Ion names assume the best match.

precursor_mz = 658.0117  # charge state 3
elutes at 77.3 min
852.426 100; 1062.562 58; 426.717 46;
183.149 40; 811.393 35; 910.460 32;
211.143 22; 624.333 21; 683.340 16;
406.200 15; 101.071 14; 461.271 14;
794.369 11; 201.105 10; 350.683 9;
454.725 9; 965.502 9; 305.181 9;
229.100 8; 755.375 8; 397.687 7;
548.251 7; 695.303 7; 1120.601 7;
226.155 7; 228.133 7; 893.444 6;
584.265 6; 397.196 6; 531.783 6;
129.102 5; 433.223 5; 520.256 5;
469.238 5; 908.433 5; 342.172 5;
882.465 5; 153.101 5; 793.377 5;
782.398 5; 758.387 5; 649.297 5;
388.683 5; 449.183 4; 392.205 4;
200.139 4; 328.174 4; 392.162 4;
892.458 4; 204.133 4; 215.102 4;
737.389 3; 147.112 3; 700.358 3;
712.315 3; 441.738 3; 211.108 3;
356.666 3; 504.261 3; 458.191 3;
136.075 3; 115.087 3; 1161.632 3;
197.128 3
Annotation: 101.071 Q immonium, 129.102 y1-H2O, 136.075 Y immonium, 147.112 y1, 183.149 internal PL-CO, 197.128 internal VP, 200.139 internal VQ-CO, 201.105 internal PM-CO, 204.133 y2, 211.143 internal PL, 215.102 internal DV, 226.155 b2, 228.133 internal VQ, 229.100 internal PM, 305.181 y3, 342.172 b6^2, 392.162 internal PMY, 397.196 b7-H2O^2, 397.687 b7-NH3^2, 406.200 b7^2, 426.717 y8^2, 449.183 internal PMYG, 461.271 y5, 469.238 b4, 504.261 b9^2, 531.783 y10^2, 548.251 internal PMYGV, 584.265 b5, 624.333 y6, 649.297 internal PMYGVT, 683.340 b6, 755.375 y7, 793.377 b7-H2O, 794.369 b7-NH3, 811.393 b7, 852.426 y8, 882.465 a8, 892.458 b8-H2O, 910.460 b8, 965.502 y9, 1062.562 y10, 1120.601 b10, 1161.632 y11
Interpretation: PKQDDVQVPLPMYGVTGK, 0.99
Modifications: none | Formula: C88H142N22O27S | Monoisotopic mass: 1971.0135 Da | Matched intensity: 86% | Measured neutral mass: 1971.013 Da | Termini: one end was not made by the enzyme

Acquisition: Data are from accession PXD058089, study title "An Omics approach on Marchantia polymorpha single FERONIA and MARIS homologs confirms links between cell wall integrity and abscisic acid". Taxonomy: Marchantia polymorpha. The sample was digested using trypsin. Data were collected with HCD fragmentation on Q Exactive Plus.